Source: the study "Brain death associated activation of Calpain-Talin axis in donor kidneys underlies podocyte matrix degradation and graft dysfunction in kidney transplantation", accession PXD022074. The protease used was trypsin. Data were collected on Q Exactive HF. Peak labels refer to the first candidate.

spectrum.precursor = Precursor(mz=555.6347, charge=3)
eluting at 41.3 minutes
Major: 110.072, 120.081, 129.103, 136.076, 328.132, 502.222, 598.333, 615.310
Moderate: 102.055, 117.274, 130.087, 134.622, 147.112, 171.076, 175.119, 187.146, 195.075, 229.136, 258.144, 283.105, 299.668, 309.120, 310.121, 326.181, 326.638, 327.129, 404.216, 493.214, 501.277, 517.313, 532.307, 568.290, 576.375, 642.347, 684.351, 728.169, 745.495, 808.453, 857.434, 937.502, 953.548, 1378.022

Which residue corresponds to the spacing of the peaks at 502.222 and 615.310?
Subtraction gives 113.088, which matches the residue mass of leucine or isoleucine (L/I) (113.084).

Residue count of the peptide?
Number of residues: 13.

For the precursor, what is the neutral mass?
1663.882 Da [(m/z − 1.00728) × 3].

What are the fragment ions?
y1+ +K 147.112 | y3+ +EQ 404.216 | y4+ +K 532.307 | y6+ +YI 808.453 | y7+ +E 937.502 | b4+ 502.222 | b5+ +L 615.310 | b7+ +IE 857.434 | y1-H2O+ 129.103 | y1-NH3+ 130.087 | y2-NH3+ 258.144 | Imm-E 102.055 | Imm-Y 136.076

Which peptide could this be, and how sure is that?
TRDELIEYIKEQK
Certainty: confident
Competing matches: none

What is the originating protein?
Coiled-coil domain-containing protein 91 (CCDC91, Q7Z6B0), residues 392 to 404.

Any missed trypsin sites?
Number missed: 2, directly after R2 and K10.

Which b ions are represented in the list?
b4, b5 and b7.